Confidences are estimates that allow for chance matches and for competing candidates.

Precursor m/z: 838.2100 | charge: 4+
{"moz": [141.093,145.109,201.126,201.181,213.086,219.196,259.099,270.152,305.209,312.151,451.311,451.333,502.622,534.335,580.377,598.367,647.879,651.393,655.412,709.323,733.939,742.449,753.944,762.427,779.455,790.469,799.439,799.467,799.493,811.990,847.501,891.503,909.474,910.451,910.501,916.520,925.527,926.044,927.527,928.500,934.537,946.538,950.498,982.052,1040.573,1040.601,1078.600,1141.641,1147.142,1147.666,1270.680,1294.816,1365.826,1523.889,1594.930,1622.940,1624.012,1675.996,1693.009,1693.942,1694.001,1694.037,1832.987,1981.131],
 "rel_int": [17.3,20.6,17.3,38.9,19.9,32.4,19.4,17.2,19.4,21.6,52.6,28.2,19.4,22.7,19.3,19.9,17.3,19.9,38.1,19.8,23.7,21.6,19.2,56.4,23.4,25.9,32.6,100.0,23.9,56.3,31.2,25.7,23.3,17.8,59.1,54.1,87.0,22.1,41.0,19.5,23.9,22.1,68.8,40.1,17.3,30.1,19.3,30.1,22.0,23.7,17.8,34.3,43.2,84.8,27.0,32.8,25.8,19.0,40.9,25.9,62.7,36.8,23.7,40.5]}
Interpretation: [iTRAQ8plex]-K[iTRAQ8plex]QTTVQATGVASSLVETIQGSGFK[iTRAQ8plex] (prob. 98%)
Mods: an iTRAQ 8-plex tag on the N-terminus, an iTRAQ 8-plex tag on K1 and an iTRAQ 8-plex tag on K24 | Elemental formula: C126[13C]21H249N38[15N]3O46 | Share of listed intensity explained: 51% | Cleavages seen: 17 of 23 | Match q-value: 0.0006 | Order taken from the database: K1-T4, V5-Q6, G22-F23
Assignments: 305.21 [intact tag]; 451.31 [y1]; 534.34 [b4++]; 580.38 [y2-H2O]; 655.41 [y3]; 733.94 [b8++]; 742.45 [y4]; 753.94 [b9-NH3++]; 799.47 [y5]; 811.99 [b10++]; 847.50 [b11++]; 910.50 [y6-NH3]; 925.53 [b13-H2O++]; 926.04 [b13-NH3++]; 927.53 [y6]; 934.54 [b13++]; 1040.60 [y7]; 1141.64 [y8]; 1147.14 [b17-NH3++]; 1270.68 [y9]; 1294.82 [b6]; 1365.83 [b7]; 1523.89 [b9]; 1622.94 [b10]; 1676.00 [b11-H2O]; 1694.00 [b11]; 1981.13 [b14]

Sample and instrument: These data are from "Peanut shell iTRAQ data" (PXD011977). This one is from Arachis hypogaea. Sample conditions: run type: fraction series; material: shell; extract: high-pH reversed-phase peptide fraction; itraq channels: mixed treatment conditions. Proteins were cut into peptides with trypsin. Run on TripleTOF 5600.